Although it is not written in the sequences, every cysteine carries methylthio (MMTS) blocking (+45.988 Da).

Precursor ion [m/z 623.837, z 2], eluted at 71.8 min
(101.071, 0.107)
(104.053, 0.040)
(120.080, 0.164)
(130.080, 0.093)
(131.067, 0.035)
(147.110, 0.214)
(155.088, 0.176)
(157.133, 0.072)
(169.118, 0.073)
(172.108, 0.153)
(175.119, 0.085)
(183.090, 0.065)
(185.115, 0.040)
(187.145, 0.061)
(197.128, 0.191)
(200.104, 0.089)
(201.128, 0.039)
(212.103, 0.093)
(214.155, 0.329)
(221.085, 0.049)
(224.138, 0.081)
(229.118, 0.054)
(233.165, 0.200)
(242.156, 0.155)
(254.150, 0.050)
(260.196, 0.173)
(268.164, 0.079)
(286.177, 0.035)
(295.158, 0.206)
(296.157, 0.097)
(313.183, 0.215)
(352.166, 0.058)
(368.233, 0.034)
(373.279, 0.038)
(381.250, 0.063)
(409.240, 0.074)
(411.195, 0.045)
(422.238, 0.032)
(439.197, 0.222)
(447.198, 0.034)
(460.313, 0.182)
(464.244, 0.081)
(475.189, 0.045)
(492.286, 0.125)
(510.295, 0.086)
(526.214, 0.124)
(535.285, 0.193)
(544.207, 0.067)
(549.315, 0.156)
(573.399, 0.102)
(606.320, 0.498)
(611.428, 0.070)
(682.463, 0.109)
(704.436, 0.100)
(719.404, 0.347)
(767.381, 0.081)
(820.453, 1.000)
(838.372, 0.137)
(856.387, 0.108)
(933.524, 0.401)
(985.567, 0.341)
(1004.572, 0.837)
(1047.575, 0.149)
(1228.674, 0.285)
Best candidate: QALDDMISILK (very strong, 99%)
PTMs: none; Cleavages seen: 7 of 10; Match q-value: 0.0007; Protein: T-complex protein 1 subunit gamma (cct3, A0AAD8FUW3); Protein positions: 127-137; Measured neutral mass: 1245.659 Da
Fragment assignments: y2 +LK at 260.20, y3 +I at 373.28, y4 +S at 460.31, y5 +I at 573.40, y6 +M at 704.44, y9 +LDD at 1047.58, b2 +QA at 200.10, b3 +L at 313.18, b3-NH3 at 296.16, b5-NH3 at 526.21, b8-H2O at 856.39, a1 at 101.07, a2 at 172.11, imm M at 104.05
Further peaks fit a co-eluting peptide: QIAITLAATSTR, 2+, precursor 623.36. Ions: y1 at 175.12, y4 at 464.24, y5 at 535.29, y6 at 606.32, y7 at 719.40, y8 at 820.45, y10 at 1004.57

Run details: Sampled organism(s): Acipenser baerii. enzyme=trypsin. Instrument = Orbitrap Exploris 480.